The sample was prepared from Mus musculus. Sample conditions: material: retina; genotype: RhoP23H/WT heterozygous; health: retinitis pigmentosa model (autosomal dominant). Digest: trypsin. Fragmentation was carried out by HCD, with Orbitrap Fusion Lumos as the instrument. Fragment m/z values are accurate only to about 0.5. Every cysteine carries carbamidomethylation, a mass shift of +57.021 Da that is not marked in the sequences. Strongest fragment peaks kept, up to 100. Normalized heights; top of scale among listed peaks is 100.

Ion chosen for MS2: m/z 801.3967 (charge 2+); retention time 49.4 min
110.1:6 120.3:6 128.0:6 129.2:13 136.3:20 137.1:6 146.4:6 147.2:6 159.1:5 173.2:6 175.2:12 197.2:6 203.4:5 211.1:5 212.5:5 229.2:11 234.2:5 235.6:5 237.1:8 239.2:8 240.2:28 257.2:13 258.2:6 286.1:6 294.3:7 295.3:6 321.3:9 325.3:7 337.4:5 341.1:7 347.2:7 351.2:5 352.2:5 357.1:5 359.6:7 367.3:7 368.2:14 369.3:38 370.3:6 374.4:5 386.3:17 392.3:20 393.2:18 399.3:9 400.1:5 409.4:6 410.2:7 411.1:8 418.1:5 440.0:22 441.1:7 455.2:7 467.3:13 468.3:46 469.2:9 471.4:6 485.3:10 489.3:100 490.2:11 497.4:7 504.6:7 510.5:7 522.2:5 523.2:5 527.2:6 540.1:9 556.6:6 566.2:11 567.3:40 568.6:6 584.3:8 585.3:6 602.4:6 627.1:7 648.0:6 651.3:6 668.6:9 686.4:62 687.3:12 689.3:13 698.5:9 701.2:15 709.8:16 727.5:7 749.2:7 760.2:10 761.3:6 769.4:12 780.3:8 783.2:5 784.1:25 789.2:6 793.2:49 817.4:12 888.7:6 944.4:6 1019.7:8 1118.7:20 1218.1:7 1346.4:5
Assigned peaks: 129.2 y1-H2O, 234.2 y2, 240.2 b2, 321.3 y3, 341.1 a3, 351.2 b3-H2O, 369.3 b3, 370.3 b3 iso1, 392.3 y4, 468.3 b4, 469.2 b4 iso1, 489.3 y5, 490.2 y5 iso1, 567.3 b5, 602.4 y6, 686.4 a6, 689.3 y7, 817.4 y9, 888.7 y10
Sequence: [-17.0265]-QQEVVM[+15.9949]AGASLPASSK
Estimated confidence: 0.99
Mods: cyclisation to pyroglutamate on the N-terminus and oxidation on M6 | Molecular formula: C67H112N18O25S | Calculated mass: 1600.7767 Da | Explained intensity: 38% | Backbone bonds with an ion: 12 of 15 | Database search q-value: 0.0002 | Taxon: Mus musculus | Measured neutral mass: 1600.779 Da | Order taken from the database: Q1-Q2, G8-A9, S15-K16